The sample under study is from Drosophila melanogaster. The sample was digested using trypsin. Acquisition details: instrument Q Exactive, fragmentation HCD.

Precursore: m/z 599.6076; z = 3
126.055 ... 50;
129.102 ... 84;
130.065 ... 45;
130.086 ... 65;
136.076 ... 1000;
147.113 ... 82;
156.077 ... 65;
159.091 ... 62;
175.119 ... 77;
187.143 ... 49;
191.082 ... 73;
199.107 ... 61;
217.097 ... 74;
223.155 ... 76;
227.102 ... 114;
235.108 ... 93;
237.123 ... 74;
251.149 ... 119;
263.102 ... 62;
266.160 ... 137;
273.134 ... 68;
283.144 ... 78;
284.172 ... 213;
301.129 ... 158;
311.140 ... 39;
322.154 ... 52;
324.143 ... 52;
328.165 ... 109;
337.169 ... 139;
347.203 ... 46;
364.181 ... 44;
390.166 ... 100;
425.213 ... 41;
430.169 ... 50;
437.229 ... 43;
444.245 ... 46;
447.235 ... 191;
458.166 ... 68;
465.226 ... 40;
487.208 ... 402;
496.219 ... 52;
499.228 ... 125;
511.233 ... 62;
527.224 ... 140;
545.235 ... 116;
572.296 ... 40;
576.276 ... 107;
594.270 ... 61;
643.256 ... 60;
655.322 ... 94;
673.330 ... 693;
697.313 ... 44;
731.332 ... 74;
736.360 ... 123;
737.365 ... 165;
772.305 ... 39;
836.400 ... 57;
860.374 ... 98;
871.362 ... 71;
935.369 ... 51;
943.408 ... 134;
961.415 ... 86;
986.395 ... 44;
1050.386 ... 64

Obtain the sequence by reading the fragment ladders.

The 3+ precursor ion, m/z 599.6076, has neutral mass 1795.801 Da.

y series read C-terminus first; origin at water plus a proton (19.018):
y1 147.113: +128.095 = K
y2 284.172: +137.059 = H
y3 447.235: +163.063 = Y
y4 576.276: +129.041 = E
y5 673.330: +97.054 = P
y6 836.400: +163.070 = Y
Step from the last y ion to MH+: 960.41 = an open gap

b ions read from the N-terminal end; the starting point is a proton (1.007):
b? 487.208: +486.201 = an open gap
b? 731.332: +244.124 = a gap that may be F + P, or L/I + M (this step gives no order)
b? 860.374: +129.042 = E
b? 961.415: +101.041 = T

Sequence with mass gaps: [486.201][244.124]ETYPEYHK.

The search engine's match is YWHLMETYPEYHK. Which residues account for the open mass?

The gap of 486.201 is YWH, calculated 486.202.
The gap of 244.124 is LM, calculated 244.125.
Its calculated mass is 1795.803 Da, and the precursor gives 1795.801.

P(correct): 98%
Fragment matches: 147.113 = y1, 284.172 = y2, 447.235 = y3, 576.276 = y4, 673.330 = y5, 337.169 = y5^2, 836.400 = y6, 487.208 = b3, 731.332 = b5, 860.374 = b6, 961.415 = b7, 129.102 = y1-H2O, 130.086 = y1-NH3, 266.160 = y2-H2O, 655.322 = y5-H2O, 328.165 = y5-H2O^2, 943.408 = b7-H2O, 322.154 = a2, 199.107 = internal PE-CO, 223.155 = internal HL-CO, 227.102 = internal PE, 251.149 = internal HL, 273.134 = internal YH-CO, 301.129 = internal YH, 324.143 = internal WH, 390.166 = internal YPE, 430.169 = internal EYH, 437.229 = internal WHL, 511.233 = internal HLME, 527.224 = internal PEYH, 136.076 = imm Y, 159.091 = imm W